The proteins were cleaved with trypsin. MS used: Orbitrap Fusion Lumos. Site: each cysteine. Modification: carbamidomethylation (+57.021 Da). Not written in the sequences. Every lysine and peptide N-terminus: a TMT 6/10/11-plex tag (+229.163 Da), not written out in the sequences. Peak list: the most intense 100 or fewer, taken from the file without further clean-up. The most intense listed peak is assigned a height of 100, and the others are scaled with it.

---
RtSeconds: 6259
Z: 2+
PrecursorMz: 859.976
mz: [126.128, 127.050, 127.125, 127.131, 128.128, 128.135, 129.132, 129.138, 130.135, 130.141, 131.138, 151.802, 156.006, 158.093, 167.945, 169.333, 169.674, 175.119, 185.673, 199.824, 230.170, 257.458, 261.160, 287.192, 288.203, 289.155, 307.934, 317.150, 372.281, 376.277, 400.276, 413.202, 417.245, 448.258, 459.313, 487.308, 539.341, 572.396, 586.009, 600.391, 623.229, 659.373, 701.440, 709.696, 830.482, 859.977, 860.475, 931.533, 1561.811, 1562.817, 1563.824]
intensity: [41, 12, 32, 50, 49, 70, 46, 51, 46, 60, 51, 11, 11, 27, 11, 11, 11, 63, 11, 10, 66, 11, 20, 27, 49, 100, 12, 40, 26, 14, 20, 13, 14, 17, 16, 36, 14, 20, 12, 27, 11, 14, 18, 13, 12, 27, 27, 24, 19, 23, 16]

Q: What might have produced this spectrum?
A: GLSLTETELEELR (99%)

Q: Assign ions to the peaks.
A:
| m/z | ion |
|---|---|
| 126.13 | reporter |
| 127.13 | reporter |
| 127.13 | reporter |
| 128.13 | reporter |
| 128.14 | reporter |
| 129.13 | reporter |
| 129.14 | reporter |
| 130.14 | reporter |
| 130.14 | reporter |
| 131.14 | reporter |
| 158.09 | y1-NH3 |
| 175.12 | y1 |
| 230.17 | tag ion |
| 287.19 | b1 |
| 288.20 | y2 |
| 372.28 | a2 |
| 400.28 | b2 |
| 417.25 | y3 |
| 459.31 | a3 |
| 487.31 | b3 |
| 572.40 | a4 |
| 600.39 | b4 |
| 659.37 | y5 |
| 701.44 | b5 |
| 830.48 | b6 |
| 859.98 | precursor 2+ |
| 860.48 | precursor 2+ isotope |
| 931.53 | b7 |

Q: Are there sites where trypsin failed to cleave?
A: No site was missed.

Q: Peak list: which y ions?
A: y1, y2, y3 and y5.

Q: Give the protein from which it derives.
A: Coiled-coil domain-containing protein 136 (Ccdc136, Q3TVA9), residues 48 to 60.

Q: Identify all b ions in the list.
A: b1, b2, b3, b4, b5, b6 and b7.